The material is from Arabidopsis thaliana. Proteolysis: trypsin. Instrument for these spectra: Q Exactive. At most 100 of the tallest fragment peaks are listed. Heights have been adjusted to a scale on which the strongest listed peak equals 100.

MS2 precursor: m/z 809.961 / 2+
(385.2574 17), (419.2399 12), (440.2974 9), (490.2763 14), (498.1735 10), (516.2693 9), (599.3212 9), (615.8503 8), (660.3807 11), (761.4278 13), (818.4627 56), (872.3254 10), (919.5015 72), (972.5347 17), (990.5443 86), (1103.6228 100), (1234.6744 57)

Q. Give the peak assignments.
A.
  419.2399 y3
  490.2763 y4
  660.3807 y6
  761.4278 y7
  818.4627 y8
  919.5015 y9
  990.5443 y10
  1103.6228 y11
  1234.6744 y12
  972.5347 y10-H2O

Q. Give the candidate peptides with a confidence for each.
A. ATVIMLATGTGIAPFR - 0.99